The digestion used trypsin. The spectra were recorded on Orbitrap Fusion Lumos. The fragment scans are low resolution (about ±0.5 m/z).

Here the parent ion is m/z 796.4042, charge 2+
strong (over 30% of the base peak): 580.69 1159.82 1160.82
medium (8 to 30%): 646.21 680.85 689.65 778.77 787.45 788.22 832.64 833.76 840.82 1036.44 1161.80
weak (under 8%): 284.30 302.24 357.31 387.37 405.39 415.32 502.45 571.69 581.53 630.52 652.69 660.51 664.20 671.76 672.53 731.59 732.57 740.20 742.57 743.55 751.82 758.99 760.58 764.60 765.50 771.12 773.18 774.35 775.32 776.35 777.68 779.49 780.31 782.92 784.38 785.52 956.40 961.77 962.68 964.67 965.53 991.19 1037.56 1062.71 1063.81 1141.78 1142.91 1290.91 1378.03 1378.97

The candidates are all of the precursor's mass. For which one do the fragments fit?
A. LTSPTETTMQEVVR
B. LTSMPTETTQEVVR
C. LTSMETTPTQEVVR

Candidate B: LTSMPTETTQEVVR.

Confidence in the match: 0.99
Peaks accounted for: 630.52 -> y5; 731.59 -> y6; 832.64 -> y7; 961.77 -> y8; 1159.82 -> y10; 580.69 -> y10++; 646.21 -> y11++; 689.65 -> y12++; 740.20 -> y13++; 302.24 -> b3; 760.58 -> b7; 1141.78 -> y10-H2O; 284.30 -> b3-H2O; 415.32 -> b4-H2O; 742.57 -> b7-H2O; 405.39 -> a4; 787.45 -> precursor-H2O++; 743.55 -> b7-H2O 13C; 1160.82 -> y10 13C